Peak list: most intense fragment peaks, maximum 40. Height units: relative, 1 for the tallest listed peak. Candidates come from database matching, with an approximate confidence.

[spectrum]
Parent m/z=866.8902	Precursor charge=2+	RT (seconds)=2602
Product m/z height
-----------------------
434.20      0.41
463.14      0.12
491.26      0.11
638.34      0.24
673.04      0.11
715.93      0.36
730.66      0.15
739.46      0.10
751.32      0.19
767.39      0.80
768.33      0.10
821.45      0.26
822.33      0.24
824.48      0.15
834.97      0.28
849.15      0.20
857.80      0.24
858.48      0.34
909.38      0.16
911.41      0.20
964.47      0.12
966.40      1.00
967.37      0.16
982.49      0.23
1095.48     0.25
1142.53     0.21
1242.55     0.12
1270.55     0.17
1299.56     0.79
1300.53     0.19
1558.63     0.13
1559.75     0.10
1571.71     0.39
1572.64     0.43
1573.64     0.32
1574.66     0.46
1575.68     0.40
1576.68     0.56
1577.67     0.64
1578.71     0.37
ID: [TMTpro]-EGFEGSAC[Carbamidomethyl]QC[Carbamidomethyl]QR
Confidence: confident
Other candidates: nothing close
Precursor mass error: +1.7 ppm
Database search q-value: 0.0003
From protein: Integrin beta (Itgb2, A0A9K3Y824)
Species: Rattus norvegicus
Precursor neutral mass: 1731.766 Da
Order taken from the database: C10-Q11
Explained peaks: 434.20 b1 | 463.14 y3 | 491.26 b2 | 638.34 b3 | 739.46 a4 | 751.32 y5 | 767.39 b4 | 768.33 b4+i | 822.33 y6 | 824.48 b5 | 857.80 precursor-18(2+) | 909.38 y7 | 911.41 b6 | 964.47 b7-18 | 966.40 y8 | 967.37 y8+i | 982.49 b7 | 1095.48 y9 | 1142.53 b8 | 1242.55 y10 | 1270.55 b9 | 1299.56 y11 | 1300.53 y11+i | 1558.63 b11 | 1559.75 b11+i

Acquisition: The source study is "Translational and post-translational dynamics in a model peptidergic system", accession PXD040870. Organism: Rattus norvegicus. Experimental condition: strain: Sprague Dawley; material: supraoptic nucleus (neuronal cell bodies); group: treatments mixed within TMT plex: control and 48 h water deprivation; fraction: 13. Peptides were generated by digestion with trypsin. Peptides were fragmented with CID and the spectra were recorded on Orbitrap Fusion Lumos. Fragments were measured at unit resolution, so match them within 0.5 m/z.